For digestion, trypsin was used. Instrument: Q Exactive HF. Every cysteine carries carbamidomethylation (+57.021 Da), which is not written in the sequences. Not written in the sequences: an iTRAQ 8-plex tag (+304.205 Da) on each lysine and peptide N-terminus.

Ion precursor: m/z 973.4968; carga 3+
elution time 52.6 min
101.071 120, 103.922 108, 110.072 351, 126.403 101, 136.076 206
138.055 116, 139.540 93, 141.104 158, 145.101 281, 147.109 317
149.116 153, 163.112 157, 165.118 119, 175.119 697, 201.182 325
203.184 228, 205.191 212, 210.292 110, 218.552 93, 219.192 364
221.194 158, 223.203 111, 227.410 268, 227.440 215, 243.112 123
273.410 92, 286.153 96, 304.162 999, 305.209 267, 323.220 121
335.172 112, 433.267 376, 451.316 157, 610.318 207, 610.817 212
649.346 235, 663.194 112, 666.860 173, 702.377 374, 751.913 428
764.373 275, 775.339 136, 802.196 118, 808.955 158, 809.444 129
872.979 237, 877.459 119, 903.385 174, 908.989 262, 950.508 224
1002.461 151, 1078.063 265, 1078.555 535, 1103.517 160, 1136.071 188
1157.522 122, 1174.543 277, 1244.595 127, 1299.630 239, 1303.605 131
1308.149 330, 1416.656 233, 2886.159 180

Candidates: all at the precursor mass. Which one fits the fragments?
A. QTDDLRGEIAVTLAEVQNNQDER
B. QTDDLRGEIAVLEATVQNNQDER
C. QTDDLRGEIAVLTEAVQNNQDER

Final answer: B, QTDDLRGEIAVLEATVQNNQDER.

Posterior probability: 99%
Peak annotations:
| m/z | ion |
|---|---|
| 175.119 | y1 |
| 304.162 | y2 |
| 775.339 | y6 |
| 903.385 | y7 |
| 1002.461 | y8 |
| 1103.517 | y9 |
| 1174.543 | y10 |
| 1303.605 | y11 |
| 1416.656 | y12 |
| 1078.063 | y19^2+ |
| 433.267 | b1 |
| 649.346 | b3 |
| 764.373 | b4 |
| 877.459 | b5 |
| 610.318 | b8^2+ |
| 666.860 | b9^2+ |
| 702.377 | b10^2+ |
| 751.913 | b11^2+ |
| 872.979 | b13^2+ |
| 1308.149 | b21^2+ |
| 286.153 | y2-18 |
| 1157.522 | y10-17 |
| 950.508 | b15-17^2+ |
| 1299.630 | b21-17^2+ |
| 101.071 | immonium Q |
| 610.817 | b8^2+ 13C |